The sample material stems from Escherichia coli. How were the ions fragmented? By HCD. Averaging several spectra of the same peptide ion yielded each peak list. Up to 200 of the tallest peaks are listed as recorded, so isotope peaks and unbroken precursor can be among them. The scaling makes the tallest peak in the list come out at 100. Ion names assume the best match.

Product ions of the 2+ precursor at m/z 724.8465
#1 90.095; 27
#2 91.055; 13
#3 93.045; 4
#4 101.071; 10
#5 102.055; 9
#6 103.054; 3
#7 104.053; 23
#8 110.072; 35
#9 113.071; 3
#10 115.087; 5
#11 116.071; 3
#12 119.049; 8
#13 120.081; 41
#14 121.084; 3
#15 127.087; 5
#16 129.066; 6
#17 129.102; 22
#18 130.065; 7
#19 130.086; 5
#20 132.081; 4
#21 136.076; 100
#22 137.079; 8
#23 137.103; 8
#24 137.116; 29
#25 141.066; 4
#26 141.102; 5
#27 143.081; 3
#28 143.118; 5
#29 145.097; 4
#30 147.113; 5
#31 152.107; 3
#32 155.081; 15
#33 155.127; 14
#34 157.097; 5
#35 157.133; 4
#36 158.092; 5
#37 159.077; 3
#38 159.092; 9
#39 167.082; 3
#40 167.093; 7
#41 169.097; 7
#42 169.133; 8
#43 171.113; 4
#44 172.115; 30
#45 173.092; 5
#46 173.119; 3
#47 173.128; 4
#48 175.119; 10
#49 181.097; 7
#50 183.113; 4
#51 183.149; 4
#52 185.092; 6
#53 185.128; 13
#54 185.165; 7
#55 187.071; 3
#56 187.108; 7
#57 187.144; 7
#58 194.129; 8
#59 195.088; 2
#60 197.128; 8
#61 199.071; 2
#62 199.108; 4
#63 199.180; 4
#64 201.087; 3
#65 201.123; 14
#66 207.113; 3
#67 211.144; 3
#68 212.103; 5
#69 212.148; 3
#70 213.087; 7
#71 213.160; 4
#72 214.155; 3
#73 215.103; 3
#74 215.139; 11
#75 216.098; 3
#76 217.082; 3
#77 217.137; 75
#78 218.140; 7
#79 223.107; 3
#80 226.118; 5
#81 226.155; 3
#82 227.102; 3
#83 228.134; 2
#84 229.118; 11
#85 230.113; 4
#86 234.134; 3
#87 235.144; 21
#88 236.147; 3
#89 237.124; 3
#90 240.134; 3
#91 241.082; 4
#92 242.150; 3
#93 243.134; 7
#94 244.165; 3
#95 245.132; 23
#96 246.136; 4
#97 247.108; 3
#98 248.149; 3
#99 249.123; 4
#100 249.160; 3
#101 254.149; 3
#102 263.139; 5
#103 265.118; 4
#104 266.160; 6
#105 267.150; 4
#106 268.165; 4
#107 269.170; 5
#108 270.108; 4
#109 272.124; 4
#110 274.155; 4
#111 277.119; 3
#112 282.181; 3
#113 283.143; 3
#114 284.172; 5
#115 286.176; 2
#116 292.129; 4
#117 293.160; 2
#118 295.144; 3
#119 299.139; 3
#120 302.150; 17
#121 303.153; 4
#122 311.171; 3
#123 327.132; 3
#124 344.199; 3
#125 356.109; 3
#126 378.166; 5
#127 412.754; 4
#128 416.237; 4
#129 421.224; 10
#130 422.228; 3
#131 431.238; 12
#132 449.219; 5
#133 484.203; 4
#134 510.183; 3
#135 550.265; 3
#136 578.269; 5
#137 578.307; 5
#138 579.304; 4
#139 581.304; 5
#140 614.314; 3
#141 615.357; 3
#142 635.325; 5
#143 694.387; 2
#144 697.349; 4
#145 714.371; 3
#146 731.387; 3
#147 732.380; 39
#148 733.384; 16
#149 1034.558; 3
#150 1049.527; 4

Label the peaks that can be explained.
155.13: y1 +K[Label:13C(6)15N(2)]; 284.17: y2 +E; 431.24: y3 +F; 578.31: y4 +F; 635.33: y5 +G; 732.38: y6 +P; 245.13: b2 +ML; 344.20: b3 +V; 137.12: y1-H2O; 266.16: y2-H2O; 714.37: y6-H2O; 217.14: a2; 270.11: internal DPG; 302.15: internal PGF; 449.22: internal PGFF; 578.27: internal PGFFE; 102.06: immonium E; 104.05: immonium M; 120.08: immonium F; 121.08: immonium F iso1; 218.14: a2 iso1; 246.14: b2 iso1; 303.15: internal PGF iso1; 579.30: y4 iso1; 733.38: y6 iso1

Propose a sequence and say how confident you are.
MLVEEDPGFFEK[Label:13C(6)15N(2)]
Conf.: firm, 99%

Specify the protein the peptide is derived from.
Carbonic anhydrase 2 (can, P61517), residues 17 to 28.

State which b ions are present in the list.
b2 and b3.

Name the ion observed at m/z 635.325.
The peak at m/z 635.325 belongs to y5, i.e. the last 5 residues (GFFEK), charge 1+.

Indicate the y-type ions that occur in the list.
y1, y2, y3, y4, y5 and y6.